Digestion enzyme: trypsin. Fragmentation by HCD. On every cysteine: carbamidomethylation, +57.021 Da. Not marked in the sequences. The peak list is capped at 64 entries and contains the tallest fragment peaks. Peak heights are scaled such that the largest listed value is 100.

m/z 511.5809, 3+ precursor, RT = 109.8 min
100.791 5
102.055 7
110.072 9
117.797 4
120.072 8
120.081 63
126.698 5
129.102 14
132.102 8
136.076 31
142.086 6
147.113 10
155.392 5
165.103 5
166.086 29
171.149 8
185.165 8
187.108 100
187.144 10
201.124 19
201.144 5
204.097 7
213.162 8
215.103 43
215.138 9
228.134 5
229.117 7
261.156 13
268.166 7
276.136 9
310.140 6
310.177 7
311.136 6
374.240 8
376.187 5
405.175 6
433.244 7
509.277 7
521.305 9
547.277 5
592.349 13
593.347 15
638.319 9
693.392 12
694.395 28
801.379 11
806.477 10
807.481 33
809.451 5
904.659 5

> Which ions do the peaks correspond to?
* 147.113 = y1 +K
* 310.177 = y2 +Y
* 509.277 = y4 +AQ
* 638.319 = y5 +E
* 801.379 = y6 +Y
* 229.117 = b2 +DI
* 376.187 = b3 +F
* 129.102 = y1-H2O
* 201.124 = a2
* 405.175 = int(FQE)
* 102.055 = E immonium
* 120.081 = F immonium
* 136.076 = Y immonium

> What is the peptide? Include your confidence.
DIFQEVYEAQYK (99%)

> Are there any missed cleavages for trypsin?
No.

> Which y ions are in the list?
y1, y2, y4, y5 and y6.

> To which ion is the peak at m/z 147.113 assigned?
Ion: y1. m/z: 147.113. Corresponds to the last residue (K), charge 1+.

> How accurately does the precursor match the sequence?
Referenced to the computed m/z of 511.5804, the error is +0.9 ppm.